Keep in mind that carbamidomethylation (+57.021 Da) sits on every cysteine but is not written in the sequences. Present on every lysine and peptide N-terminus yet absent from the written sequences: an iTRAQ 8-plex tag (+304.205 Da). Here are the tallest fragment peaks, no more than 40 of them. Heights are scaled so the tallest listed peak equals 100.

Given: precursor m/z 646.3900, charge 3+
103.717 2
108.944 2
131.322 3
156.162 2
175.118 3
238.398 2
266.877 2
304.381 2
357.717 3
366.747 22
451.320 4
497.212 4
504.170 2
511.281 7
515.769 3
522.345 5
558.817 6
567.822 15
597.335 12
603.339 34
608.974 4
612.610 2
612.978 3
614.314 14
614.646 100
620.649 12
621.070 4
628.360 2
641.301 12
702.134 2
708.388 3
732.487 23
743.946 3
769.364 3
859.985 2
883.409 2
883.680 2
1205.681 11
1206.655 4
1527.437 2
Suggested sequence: RPTSSTSLAPLAK
Probability: 0.90
Modified residues: only the fixed ones | Calculated monoisotopic mass: 1936.1567 Da | Backbone bonds with an ion: 5 of 12 | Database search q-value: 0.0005 | Protein: Uncharacterized protein (PTTT1_LOCUS41181, A0A8J9SFN4) | Species: Phaeodactylum tricornutum
Peak assignments: y1 = 451.320; y2 = 522.345; y4 = 732.487; y4(2+) = 366.747; b7(2+) = 511.281; b8(2+) = 567.822; b9 = 1205.681; b9(2+) = 603.339; b8-H2O(2+) = 558.817

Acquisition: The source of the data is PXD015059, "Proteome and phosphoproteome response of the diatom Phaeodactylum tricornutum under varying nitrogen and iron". The biological material was derived from Phaeodactylum tricornutum. Sample conditions: material: cells. The peptides result from digestion with trypsin. What were the spectra measured on? LTQ Orbitrap Velos.